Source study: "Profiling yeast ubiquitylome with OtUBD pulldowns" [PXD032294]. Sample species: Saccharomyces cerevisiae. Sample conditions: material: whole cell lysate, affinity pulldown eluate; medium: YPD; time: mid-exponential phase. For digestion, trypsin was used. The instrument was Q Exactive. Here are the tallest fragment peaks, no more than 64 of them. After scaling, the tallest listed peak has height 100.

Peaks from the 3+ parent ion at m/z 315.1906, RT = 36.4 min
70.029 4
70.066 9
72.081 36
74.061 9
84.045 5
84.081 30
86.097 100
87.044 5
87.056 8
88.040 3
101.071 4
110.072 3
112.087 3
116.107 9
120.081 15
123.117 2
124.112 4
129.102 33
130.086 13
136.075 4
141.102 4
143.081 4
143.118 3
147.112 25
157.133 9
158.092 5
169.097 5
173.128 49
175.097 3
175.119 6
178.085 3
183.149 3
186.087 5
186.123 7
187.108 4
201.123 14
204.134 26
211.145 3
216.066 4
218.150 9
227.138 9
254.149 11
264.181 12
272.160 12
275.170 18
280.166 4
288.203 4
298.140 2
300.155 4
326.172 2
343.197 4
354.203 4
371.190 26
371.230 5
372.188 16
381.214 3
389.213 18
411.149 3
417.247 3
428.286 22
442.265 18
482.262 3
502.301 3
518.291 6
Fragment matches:
72.081 Imm-V
74.061 y1 2+
84.045 Imm-Q-NH3
84.081 Imm-K-NH3
86.097 Imm-L/I
101.071 a1
129.102 y1-H2O
130.086 y1-NH3
147.112 y1
186.087 internal GGA
201.123 y2-NH3
218.150 y2
275.170 y3
326.172 b3-NH3
343.197 b3
371.230 internal TLVG
372.188 y5-NH3
389.213 y5
What it could be:
#1 QLTLVGGGAK: fairly high, 95%
Mods: none; Theoretical neutral mass: 942.5498 Da; Explained intensity: 49%; Source protein: Exosome complex component RRP43 (RRP43, P25359); Observed mass: 942.550 Da; Residues the ladder does not order: Q1-T3, L4-V5